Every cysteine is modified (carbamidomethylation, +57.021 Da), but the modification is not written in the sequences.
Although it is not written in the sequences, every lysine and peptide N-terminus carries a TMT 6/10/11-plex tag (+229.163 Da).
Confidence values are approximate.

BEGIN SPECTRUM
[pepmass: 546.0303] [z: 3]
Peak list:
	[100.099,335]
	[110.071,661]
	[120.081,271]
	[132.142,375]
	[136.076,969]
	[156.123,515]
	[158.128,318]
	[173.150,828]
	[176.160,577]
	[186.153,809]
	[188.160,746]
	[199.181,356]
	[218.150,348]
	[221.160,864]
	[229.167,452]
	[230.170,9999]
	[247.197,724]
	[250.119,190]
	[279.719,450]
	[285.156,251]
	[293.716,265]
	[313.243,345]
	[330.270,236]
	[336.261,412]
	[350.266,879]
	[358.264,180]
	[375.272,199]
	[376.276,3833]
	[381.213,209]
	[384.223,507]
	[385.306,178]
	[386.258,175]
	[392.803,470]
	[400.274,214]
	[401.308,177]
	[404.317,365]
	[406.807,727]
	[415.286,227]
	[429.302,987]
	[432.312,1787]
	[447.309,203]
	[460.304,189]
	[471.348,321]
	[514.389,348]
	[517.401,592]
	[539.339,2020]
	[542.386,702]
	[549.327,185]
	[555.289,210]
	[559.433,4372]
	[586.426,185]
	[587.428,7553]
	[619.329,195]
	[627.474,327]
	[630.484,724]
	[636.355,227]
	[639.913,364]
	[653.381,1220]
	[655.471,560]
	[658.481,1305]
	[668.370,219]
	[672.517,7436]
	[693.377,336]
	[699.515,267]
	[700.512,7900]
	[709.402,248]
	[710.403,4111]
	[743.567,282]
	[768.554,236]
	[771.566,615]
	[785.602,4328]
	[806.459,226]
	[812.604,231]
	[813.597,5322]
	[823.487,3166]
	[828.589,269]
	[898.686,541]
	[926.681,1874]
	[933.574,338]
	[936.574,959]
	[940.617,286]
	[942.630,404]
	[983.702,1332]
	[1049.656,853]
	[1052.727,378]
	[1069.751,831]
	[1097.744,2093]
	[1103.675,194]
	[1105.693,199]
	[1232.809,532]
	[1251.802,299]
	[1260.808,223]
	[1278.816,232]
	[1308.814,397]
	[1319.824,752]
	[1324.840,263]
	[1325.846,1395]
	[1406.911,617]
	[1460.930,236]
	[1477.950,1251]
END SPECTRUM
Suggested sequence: KLILGNYK
Reliability: high
Lower-ranked matches: n/a
Mods: only the fixed ones; Elemental formula: C69[13C]12H137N14[15N]3O17; Error: -0.1 ppm; Matched intensity: 69%; Bond coverage: 7 of 7; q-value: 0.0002; Taxon: Homo sapiens; Precursor neutral mass: 1635.069 Da; Order not fixed by the main ion series: none
Fragment ions: imm. Y at 136.076, intact tag at 230.170, int. LGN at 285.156, y1-H2O at 358.264, y1 at 376.276, y2 at 539.339, a1 at 559.433, b1 at 587.428, y3-NH3 at 636.355, y3 at 653.381, a2 at 672.517, y4-NH3 at 693.377, b2 at 700.512, y4 at 710.403, a3 at 785.602, y5-NH3 at 806.459, b3 at 813.597, y5 at 823.487, a4 at 898.686, b4 at 926.681, y6 at 936.574, b5 at 983.702, y7 at 1049.656, a6 at 1069.751, b6 at 1097.744, a7 at 1232.809, b7 at 1260.808

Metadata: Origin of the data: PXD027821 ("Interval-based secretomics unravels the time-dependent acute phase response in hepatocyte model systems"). Sample origin: Homo sapiens. Conditions of this sample: material: secretome (cell culture supernatant). Peptides were generated by digestion with trypsin. Measured on Q Exactive.